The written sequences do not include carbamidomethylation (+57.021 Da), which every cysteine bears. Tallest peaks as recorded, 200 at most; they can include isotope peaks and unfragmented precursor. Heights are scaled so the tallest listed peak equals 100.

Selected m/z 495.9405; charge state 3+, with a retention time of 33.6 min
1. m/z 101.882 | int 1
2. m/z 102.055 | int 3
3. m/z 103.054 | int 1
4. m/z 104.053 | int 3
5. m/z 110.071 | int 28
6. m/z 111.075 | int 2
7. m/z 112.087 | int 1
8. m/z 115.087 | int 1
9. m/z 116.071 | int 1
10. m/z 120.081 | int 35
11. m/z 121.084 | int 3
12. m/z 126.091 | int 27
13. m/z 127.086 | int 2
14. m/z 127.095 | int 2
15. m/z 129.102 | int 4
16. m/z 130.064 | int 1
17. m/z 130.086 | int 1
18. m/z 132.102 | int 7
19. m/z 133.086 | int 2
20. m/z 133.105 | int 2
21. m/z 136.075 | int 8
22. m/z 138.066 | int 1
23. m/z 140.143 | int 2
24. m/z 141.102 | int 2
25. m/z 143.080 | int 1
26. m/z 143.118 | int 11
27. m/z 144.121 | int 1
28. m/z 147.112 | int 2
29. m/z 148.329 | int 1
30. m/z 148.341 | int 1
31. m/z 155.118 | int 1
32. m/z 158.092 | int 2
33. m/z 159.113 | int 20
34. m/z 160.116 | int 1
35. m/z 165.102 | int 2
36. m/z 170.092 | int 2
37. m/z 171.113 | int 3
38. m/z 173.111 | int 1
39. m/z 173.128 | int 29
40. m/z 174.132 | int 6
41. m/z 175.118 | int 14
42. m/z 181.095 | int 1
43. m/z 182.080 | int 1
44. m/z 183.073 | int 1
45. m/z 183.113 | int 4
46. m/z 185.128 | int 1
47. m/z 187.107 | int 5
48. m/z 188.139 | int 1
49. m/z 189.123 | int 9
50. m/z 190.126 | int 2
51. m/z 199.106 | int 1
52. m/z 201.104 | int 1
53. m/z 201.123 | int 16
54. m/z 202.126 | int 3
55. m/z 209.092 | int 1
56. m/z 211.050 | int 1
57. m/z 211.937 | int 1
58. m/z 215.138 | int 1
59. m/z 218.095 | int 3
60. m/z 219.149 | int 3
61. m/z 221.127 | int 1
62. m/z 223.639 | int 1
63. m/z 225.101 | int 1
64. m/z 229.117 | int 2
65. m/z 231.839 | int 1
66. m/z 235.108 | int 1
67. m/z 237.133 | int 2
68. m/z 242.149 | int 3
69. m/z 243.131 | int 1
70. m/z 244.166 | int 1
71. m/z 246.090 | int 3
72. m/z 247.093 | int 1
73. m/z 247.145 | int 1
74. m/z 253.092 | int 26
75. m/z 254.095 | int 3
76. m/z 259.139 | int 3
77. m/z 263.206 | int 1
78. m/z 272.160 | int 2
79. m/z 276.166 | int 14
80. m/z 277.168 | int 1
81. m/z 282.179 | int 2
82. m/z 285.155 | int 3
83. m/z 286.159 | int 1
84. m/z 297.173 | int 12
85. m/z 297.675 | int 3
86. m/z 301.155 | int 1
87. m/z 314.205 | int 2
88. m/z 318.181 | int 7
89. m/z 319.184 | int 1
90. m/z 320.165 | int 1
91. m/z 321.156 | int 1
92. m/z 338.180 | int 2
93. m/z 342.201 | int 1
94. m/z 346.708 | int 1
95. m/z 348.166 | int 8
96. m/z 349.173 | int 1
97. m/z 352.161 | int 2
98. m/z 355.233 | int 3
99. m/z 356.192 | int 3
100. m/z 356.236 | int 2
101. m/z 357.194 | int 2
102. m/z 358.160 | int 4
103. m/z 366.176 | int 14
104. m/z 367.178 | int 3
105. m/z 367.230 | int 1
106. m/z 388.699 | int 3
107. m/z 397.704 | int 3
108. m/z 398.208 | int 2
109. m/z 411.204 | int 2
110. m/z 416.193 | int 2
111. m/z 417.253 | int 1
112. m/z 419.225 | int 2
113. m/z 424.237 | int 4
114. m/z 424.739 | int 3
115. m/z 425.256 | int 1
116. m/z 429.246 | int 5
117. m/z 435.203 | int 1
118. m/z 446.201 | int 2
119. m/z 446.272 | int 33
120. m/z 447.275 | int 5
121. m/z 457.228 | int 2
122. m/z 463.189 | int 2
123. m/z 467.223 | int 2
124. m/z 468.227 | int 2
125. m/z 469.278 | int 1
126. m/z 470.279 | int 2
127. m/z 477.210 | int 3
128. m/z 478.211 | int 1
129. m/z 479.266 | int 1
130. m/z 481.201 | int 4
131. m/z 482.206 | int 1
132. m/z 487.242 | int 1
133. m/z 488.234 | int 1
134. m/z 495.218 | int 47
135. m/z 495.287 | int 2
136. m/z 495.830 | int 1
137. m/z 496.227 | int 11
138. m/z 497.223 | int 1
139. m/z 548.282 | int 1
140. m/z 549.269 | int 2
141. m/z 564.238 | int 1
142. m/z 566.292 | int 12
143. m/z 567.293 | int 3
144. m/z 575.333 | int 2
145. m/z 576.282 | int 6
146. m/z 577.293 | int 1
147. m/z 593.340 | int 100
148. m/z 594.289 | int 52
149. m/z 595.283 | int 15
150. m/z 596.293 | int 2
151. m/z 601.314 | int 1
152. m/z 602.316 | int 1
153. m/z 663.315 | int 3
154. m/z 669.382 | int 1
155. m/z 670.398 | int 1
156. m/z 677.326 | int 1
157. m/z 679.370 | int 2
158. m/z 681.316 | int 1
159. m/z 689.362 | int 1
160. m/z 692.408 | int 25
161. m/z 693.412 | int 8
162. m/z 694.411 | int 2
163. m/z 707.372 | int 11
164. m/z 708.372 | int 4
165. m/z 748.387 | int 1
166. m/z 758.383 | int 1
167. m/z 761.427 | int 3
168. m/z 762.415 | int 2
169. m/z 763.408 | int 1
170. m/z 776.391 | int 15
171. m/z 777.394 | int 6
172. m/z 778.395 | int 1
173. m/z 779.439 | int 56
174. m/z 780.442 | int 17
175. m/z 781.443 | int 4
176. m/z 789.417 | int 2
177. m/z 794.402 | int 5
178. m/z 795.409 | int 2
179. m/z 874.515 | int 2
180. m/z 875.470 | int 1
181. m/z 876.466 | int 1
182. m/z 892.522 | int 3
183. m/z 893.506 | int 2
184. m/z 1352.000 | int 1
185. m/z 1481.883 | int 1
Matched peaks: 102.055 [E immonium] | 110.071 [H immonium] | 111.075 [H immonium isotope] | 112.087 [R-NH3 immonium] | 120.081 [F immonium] | 121.084 [F immonium isotope] | 126.091 [K(ac)-NH3 immonium] | 127.095 [K(ac)-NH3 immonium isotope] | 143.118 [K(ac) immonium] | 144.121 [K(ac) immonium isotope] | 158.092 [y1-NH3] | 159.113 [int. SV-CO] | 160.116 [int. SV-CO isotope] | 173.128 [int. LS-CO] | 174.132 [int. LS-CO isotope] | 175.118 [y1] | 183.113 [int. LS-H2O] | 187.107 [int. SV] | 201.123 [int. LS] | 202.126 [int. LS isotope] | 215.138 [int. IE-CO] | 219.149 [int. VF-CO] | 223.639 [y3^2] | 225.101 [a2] | 229.117 [int. DI] | 243.131 [int. IE] | 244.166 [int. K(+42.01)T-CO] | 247.145 [int. VF] | 253.092 [b2] | 254.095 [b2 isotope] | 259.139 [y2-NH3] | 272.160 [int. K(+42.01)T] | 276.166 [y2] | 277.168 [y2 isotope] | 297.173 [y4^2] | 297.675 [y4^2 isotope] | 318.181 [int. FK(+42.01)] | 319.184 [int. FK(+42.01) isotope] | 338.180 [a3] | 342.201 [int. IEV] | 346.708 [y5^2] | 348.166 [b3-H2O] | 358.160 [int. DIE] | 366.176 [b3] | 367.178 [b3 isotope] | 388.699 [b7-H2O^2] | 397.704 [b7^2] | 398.208 [b7^2 isotope] | 419.225 [int. FK(+42.01)T] | 429.246 [y3-NH3] | 446.272 [y3] | 447.275 [y3 isotope] | 457.228 [int. DIEV] | 477.210 [b4-H2O] | 478.211 [b4-H2O isotope] | 566.292 [a5] | 567.293 [a5 isotope] | 575.333 [y4-H2O] | 576.282 [b5-H2O] | 593.340 [y4] | 594.289 [b5] | 689.362 [b6-H2O] | 692.408 [y5] | 693.412 [y5 isotope] | 694.411 [y5 2nd isotope] | 707.372 [b6] | 708.372 [b6 isotope] | 761.427 [y6-H2O] | 762.415 [y6-NH3] | 776.391 [b7-H2O] | 777.394 [b7-H2O isotope] | 778.395 [b7-H2O 2nd isotope] | 779.439 [y6] | 780.442 [y6 isotope] | 781.443 [y6 2nd isotope] | 794.402 [b7] | 795.409 [b7 isotope] | 874.515 [y7-H2O] | 892.522 [y7]
Peptide call: HDIEVLSVFK(+42.01)TR, high, 99%
Modified residues: acetylation on K10
Theoretical neutral mass: 1484.7987 Da
Bonds covered: 9 of 11
Source protein: Exopolysaccharide phosphotransferase SCO2592 (SCO2592, Q9L1I4)
Protein positions: 31-42
Taxon: Streptomyces coelicolor
Neutral mass: 1484.800 Da
Stretches of unproven order: H1-D2, E4-V5

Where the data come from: The sample was obtained from Streptomyces coelicolor. The study maps lysine acetylation and succinylation in Streptomyces coelicolor and tests how deleting the sirtuin-type deacylases CobB1 and CobB2 changes them. Wild type was profiled for the acetylome, and wild type, ∆SccobB1 and ∆SccobB2 were quantified in three biological replicates after antibody enrichment of acetylated or succinylated peptides. Experimental condition: strain: M145; material: mycelium cells; medium: TSB with 50 mM glucose; time: log phase, 2 days. Cleaved with trypsin. Mass spectrometer Q Exactive HF-X, fragmentation HCD.